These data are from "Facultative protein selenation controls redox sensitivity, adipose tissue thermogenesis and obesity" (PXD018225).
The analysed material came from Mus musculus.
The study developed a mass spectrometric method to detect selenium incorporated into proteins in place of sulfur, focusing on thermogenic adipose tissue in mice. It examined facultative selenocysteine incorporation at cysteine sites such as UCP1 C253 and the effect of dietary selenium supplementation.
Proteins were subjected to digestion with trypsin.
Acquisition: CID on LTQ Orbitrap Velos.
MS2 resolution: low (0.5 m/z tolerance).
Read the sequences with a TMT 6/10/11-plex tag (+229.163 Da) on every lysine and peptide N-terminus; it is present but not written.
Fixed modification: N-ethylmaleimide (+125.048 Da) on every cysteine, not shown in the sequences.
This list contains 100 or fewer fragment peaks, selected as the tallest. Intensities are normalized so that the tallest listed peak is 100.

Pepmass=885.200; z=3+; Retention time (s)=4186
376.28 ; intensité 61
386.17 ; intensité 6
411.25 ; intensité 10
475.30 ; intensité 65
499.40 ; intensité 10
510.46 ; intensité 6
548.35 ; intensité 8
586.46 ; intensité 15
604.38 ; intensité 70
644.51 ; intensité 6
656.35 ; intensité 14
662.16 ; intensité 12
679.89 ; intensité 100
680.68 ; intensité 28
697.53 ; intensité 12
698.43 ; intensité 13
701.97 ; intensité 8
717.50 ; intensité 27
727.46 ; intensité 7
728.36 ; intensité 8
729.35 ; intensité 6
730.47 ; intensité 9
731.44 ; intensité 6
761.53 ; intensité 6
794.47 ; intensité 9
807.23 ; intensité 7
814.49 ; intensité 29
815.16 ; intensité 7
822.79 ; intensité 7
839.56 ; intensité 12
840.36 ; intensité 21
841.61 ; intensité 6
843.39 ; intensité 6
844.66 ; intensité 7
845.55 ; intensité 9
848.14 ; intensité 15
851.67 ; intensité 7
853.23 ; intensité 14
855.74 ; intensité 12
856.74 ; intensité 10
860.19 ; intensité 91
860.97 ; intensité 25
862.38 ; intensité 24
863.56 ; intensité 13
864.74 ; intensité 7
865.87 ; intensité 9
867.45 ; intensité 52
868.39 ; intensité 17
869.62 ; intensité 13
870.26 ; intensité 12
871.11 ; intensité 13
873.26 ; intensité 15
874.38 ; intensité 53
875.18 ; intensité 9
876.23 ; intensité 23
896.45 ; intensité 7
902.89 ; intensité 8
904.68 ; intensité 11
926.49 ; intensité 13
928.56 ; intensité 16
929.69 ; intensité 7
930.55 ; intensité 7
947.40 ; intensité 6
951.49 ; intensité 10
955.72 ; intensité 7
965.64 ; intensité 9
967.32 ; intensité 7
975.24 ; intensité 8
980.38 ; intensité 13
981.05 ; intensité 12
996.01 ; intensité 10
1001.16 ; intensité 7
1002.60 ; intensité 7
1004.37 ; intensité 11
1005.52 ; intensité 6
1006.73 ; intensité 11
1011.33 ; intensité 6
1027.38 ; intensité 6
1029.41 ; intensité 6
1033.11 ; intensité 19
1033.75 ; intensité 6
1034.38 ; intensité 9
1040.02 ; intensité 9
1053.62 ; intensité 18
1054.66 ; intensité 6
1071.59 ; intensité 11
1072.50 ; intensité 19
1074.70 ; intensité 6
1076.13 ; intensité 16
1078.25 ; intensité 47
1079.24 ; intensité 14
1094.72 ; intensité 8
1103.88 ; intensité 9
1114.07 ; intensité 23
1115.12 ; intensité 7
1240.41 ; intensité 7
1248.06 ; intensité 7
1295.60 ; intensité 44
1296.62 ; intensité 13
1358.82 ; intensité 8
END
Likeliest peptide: VGIPVVAVESDPKQLDTAK (prob. 99%)
Modifications: only the fixed ones
Elemental formula: C111[13C]12H208N25[15N]3O35
Calculated mass: 2652.5671 Da
Bond coverage: 10 of 18
From protein: Peroxisomal bifunctional enzyme (Ehhadh, Q9DBM2)
Residues: 317-335
Neutral mass: 2652.578 Da
Interpreted peaks:
* 376.28 = y1
* 548.35 = y3
* 904.68 = y6
* 1358.82 = y8
* 679.89 = y8 2+
* 845.55 = y11 2+
* 980.38 = y14 2+
* 1078.25 = y16 2+
* 386.17 = b2
* 499.40 = b3
* 794.47 = b6
* 1295.60 = b11
* 996.01 = b15 2+
* 1053.62 = b16 2+
* 1296.62 = b11 M+1